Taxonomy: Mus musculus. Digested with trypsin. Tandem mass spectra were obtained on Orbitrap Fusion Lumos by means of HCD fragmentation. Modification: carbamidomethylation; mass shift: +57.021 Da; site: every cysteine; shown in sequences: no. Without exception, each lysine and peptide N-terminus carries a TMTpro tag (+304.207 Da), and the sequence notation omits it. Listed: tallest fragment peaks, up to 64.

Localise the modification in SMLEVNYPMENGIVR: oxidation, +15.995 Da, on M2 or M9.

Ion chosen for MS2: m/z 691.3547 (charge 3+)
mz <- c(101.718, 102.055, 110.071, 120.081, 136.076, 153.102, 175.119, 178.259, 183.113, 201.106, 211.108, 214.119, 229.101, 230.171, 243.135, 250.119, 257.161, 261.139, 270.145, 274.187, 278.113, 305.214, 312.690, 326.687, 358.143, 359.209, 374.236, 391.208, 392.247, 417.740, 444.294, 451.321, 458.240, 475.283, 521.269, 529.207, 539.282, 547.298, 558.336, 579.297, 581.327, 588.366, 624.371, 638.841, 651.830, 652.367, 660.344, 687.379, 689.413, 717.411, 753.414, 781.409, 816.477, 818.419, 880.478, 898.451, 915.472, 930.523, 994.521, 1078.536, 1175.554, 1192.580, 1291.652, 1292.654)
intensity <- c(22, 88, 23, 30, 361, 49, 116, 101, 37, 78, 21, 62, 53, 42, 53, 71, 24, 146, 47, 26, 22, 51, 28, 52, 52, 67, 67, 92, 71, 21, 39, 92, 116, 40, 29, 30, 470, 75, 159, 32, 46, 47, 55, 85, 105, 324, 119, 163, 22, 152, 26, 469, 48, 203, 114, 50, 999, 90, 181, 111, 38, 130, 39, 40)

Position of the modification: M2. Written out: SM(+15.99)LEVNYPMENGIVR. On the basis of b2 at 539.282, b4 at 781.409 and y8 at 915.472, the site that fits is M2, not M9.

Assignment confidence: almost certain, 99%
Peak labels: 102.055 immonium E; 136.076 immonium Y; 175.119 y1; 201.106 int(PM-CO); 214.119 int(VN); 229.101 int(PM); 243.135 int(LE); 250.119 int(NY-CO); 257.161 y2-NH3; 274.187 y2; 278.113 int(NY); 305.214 cleaved tag; 358.143 int(PME); 392.247 b1; 444.294 y4; 458.240 y8++; 475.283 b2-CH4SO; 521.269 b2-H2O; 529.207 int(PMENG); 539.282 b2; 558.336 y5; 588.366 b3-CH4SO; 624.371 a3; 652.367 b3; 687.379 y6; 717.411 b4-CH4SO; 753.414 a4; 781.409 b4; 816.477 b5-CH4SO; 818.419 y7; 880.478 b5; 898.451 y8-NH3; 915.472 y8; 930.523 b6-CH4SO; 994.521 b6; 1078.536 y9; 1175.554 y10-NH3; 1192.580 y10; 1291.652 y11; 1292.654 y11 iso1